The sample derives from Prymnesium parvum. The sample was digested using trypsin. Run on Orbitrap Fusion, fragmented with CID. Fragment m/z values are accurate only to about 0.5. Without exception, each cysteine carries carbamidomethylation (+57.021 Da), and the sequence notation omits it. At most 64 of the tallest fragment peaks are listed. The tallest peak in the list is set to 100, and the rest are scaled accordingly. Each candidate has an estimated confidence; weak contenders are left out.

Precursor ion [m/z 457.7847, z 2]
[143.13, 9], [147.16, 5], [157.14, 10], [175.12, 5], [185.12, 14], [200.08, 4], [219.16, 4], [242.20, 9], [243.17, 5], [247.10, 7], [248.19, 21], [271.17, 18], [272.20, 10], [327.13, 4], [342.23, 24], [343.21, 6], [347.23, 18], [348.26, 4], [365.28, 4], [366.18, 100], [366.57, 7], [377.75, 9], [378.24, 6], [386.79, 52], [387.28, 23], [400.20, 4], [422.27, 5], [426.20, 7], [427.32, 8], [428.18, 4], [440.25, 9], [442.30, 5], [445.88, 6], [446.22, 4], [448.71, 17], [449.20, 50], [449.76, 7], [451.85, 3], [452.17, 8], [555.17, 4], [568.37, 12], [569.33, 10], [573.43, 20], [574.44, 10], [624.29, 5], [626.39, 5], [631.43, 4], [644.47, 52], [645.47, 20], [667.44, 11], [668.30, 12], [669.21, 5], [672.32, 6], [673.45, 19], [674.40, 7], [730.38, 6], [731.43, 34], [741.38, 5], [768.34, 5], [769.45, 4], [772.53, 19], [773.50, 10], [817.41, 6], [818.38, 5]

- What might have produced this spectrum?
  AAQAILVTK, 99%

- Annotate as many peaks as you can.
  147.16 is y1 | 248.19 is y2 | 347.23 is y3 | 573.43 is y5 | 644.47 is y6 | 772.53 is y7 | 386.79 is y7^2+ | 422.27 is y8^2+ | 143.13 is b2 | 271.17 is b3 | 342.23 is b4 | 568.37 is b6 | 667.44 is b7 | 442.30 is y4-H2O | 626.39 is y6-H2O | 427.32 is a5 | 449.20 is parent-H2O^2+ | 645.47 is y6 isotope | 773.50 is y7 isotope

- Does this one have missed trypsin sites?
  The peptide contains none.